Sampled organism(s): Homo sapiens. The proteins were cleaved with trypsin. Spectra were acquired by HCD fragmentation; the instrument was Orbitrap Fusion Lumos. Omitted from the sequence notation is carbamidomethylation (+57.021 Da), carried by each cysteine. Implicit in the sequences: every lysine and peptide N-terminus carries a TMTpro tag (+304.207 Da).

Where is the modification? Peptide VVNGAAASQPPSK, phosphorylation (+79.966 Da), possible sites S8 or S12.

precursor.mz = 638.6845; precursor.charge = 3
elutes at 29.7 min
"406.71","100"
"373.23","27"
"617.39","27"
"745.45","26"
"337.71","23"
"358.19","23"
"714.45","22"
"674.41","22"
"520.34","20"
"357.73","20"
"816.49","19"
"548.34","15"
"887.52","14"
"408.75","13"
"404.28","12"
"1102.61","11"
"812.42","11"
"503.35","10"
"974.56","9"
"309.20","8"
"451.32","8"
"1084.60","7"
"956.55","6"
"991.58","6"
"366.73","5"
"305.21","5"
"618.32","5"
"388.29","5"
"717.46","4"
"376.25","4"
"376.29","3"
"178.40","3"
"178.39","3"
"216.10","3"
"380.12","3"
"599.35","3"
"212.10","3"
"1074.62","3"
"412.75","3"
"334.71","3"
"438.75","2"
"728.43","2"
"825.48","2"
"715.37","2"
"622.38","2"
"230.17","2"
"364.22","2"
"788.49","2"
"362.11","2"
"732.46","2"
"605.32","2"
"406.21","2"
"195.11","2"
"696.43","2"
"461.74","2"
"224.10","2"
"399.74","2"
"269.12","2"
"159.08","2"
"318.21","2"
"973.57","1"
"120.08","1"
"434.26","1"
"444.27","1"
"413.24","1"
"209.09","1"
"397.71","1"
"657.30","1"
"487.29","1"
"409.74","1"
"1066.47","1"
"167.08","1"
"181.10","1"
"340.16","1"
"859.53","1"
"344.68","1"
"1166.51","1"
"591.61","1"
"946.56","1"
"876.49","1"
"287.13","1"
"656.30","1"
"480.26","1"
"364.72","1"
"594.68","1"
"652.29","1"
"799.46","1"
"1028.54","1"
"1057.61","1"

Ion evidence (y3²⁺ at 358.19, y4²⁺ at 406.71 and b9 at 1102.61) fits S12, not S8. The modified site is S12, giving VVNGAAASQPPS(ph)K.

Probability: 99%
Fragment ions: 159.08 (internal AS); 195.11 (internal PP); 216.10 (internal SQ); 269.12 (internal ASQ-H2O); 287.13 (internal ASQ); 305.21 (whole tag); 309.20 (y3-H3PO4²⁺); 357.73 (y4-H3PO4²⁺); 358.19 (y3²⁺); 362.11 (internal PPS(ph)); 376.29 (a1); 397.71 (y4-H2O²⁺); 404.28 (b1); 406.71 (y4²⁺); 451.32 (y1); 461.74 (y5-H2O²⁺); 503.35 (b2); 520.34 (y2-H3PO4); 617.39 (b3); 618.32 (y2); 674.41 (b4); 714.45 (y4-H3PO4); 715.37 (y3); 717.46 (a5); 728.43 (b5-NH3); 745.45 (b5); 788.49 (a6); 799.46 (b6-NH3); 812.42 (y4); 816.49 (b6); 859.53 (a7); 887.52 (b7); 946.56 (a8); 956.55 (b8-H2O); 974.56 (b8); 1074.62 (a9); 1084.60 (b9-H2O); 1102.61 (b9)